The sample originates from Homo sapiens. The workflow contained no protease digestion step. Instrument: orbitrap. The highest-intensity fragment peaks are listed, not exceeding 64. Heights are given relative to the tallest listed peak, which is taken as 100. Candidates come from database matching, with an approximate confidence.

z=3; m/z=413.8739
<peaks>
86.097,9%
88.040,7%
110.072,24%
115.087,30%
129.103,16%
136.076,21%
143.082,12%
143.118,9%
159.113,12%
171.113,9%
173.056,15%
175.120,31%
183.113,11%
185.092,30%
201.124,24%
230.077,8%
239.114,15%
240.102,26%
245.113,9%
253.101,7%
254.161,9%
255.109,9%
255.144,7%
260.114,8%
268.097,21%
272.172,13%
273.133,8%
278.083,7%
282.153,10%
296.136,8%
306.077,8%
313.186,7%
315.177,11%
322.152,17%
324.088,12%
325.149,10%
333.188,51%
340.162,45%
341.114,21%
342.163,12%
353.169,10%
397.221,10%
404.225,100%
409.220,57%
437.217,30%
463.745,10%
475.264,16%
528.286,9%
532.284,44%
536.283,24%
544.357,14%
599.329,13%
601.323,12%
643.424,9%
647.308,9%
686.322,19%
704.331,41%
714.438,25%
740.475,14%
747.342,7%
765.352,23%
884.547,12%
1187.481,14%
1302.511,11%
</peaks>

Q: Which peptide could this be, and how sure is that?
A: HTTPVGDGAAGTR
Match probability: 0.99

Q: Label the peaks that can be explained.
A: y1 (175.120), y3 (333.188), y4 (404.225), y5 (475.264), y6 (532.284), y7 (647.308), y8 (704.331), b2 (239.114), b3 (340.162), b4 (437.217), b5 (536.283), b8 (765.352), y3-H2O (315.177), y8-H2O (686.322), b3-H2O (322.152), b8-H2O (747.342), a4 (409.220), int(AA-CO) (115.087), int(AA) (143.082), int(GD) (173.056), int(GDG) (230.077), imm(D) (88.040), imm(H) (110.072)